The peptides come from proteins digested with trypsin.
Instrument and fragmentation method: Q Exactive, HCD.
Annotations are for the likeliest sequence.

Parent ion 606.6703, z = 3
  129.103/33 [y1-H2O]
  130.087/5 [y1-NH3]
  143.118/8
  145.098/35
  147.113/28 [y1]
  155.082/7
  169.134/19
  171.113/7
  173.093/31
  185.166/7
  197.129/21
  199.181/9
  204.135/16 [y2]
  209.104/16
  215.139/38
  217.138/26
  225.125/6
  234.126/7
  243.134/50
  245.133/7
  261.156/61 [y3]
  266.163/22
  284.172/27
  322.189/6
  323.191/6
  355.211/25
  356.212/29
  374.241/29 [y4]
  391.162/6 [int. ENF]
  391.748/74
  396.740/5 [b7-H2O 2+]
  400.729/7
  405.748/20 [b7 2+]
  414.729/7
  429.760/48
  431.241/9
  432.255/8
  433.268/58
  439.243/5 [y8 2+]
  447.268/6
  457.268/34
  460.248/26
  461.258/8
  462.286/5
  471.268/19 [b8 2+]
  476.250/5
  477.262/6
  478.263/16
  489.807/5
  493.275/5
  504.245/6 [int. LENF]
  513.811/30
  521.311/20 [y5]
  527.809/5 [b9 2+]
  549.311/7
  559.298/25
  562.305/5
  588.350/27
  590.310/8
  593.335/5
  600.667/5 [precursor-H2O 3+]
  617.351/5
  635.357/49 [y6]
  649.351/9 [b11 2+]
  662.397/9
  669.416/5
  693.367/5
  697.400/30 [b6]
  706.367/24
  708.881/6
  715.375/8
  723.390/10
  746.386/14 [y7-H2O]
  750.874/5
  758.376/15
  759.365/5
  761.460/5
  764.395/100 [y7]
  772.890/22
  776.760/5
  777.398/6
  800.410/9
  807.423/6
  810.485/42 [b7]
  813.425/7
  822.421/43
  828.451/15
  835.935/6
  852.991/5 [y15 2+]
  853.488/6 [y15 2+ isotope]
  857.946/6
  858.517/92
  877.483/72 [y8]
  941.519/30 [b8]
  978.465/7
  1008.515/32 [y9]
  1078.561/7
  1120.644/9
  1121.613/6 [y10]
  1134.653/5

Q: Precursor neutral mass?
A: The calculation (m/z − 1.00728) × 3 returns 1816.989 Da.

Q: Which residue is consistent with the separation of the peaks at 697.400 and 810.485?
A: Gap of 113.085 observed, consistent with residue mass 113.084 for leucine or isoleucine (L/I).

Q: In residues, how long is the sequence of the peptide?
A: A total of 16 residues.

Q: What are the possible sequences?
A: [Acetyl]-AGKRELLMLENFIGGK
Certainty: near certain

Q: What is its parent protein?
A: 2-aminomuconic semialdehyde dehydrogenase (Aldh8a1, Q8BH00), residues 2 to 17.

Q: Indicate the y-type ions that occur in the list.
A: y1, y2, y3, y4, y5, y6, y7, y8, y9, y10 and y15.